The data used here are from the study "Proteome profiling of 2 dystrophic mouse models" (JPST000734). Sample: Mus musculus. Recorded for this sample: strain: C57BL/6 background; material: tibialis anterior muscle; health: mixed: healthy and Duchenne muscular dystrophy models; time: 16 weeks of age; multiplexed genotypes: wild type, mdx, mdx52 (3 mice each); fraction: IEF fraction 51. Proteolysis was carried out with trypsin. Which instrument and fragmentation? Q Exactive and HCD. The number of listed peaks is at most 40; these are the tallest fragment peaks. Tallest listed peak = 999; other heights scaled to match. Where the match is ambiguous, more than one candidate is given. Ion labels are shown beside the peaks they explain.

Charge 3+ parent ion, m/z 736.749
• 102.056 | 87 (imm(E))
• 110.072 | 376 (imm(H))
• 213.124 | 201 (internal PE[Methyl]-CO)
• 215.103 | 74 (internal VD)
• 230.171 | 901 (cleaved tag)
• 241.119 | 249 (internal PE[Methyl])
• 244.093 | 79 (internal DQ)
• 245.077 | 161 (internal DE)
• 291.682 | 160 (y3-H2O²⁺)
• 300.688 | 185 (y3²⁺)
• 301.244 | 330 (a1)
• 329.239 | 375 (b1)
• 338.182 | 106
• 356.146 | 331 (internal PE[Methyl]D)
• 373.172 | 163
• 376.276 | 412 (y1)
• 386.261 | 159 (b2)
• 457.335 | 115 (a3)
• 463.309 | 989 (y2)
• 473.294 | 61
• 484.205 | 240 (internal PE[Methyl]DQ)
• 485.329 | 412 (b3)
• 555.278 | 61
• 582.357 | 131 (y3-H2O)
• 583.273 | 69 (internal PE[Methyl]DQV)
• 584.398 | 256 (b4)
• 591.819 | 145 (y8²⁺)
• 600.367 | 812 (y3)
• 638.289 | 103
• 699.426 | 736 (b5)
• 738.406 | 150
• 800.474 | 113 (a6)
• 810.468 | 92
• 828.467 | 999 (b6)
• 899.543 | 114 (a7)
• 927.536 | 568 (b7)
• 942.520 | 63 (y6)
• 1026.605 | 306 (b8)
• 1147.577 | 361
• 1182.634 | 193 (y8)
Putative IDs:
1. [TMT6plex]-VGVVDEVVPE[Methyl]DQVHSK[TMT6plex], highly likely, 85%
Modifications: a TMT 6/10/11-plex tag on the N-terminus, methylation on E10 and a TMT 6/10/11-plex tag on K16
Theoretical neutral mass: 2207.2203 Da
Intensity explained: 90%
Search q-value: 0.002
Source protein: Enoyl-CoA delta isomerase 1, mitochondrial (Eci1, P42125)
Measured neutral mass: 2207.225 Da
Residues whose order the peaks leave open: P9-E10, D11-V13